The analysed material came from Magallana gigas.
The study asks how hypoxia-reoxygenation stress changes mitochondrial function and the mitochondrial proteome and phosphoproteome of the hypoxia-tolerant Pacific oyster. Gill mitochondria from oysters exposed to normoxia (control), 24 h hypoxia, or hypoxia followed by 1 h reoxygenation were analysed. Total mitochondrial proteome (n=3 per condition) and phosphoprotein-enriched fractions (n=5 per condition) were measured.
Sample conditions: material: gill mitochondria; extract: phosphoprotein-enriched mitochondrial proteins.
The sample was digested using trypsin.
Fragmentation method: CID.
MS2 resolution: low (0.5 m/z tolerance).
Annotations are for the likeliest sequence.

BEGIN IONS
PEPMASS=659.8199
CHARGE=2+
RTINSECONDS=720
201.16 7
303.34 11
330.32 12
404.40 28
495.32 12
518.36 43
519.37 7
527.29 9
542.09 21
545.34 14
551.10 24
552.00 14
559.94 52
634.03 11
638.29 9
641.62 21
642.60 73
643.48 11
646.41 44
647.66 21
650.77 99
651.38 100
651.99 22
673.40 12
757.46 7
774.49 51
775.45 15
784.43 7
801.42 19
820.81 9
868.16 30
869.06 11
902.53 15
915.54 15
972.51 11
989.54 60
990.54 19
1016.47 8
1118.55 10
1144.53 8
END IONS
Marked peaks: [(201.16, "b2"), (303.34, "y2"), (330.32, "b3"), (404.40, "y3"), (495.32, "y8²⁺"), (518.36, "y4"), (519.37, "y4 M+1"), (527.29, "b5-H2O"), (545.34, "b5"), (559.94, "y9²⁺"), (646.41, "y5"), (650.77, "prec-H2O²⁺"), (673.40, "b6"), (757.46, "y6-NH3"), (774.49, "y6"), (775.45, "y6 M+1"), (784.43, "b7-NH3"), (801.42, "b7"), (902.53, "y7"), (915.54, "b8"), (972.51, "y8-NH3"), (989.54, "y8"), (990.54, "y8 M+1"), (1016.47, "b9"), (1118.55, "y9"), (1144.53, "b10")]
Likeliest peptide: SLESQQQNTQR
Reliability: very strong, 99%
Modified residues: none
Mass error: -1.6 ppm
Matched intensity: 61%
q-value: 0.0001
Residues whose order the peaks leave open: S1-L2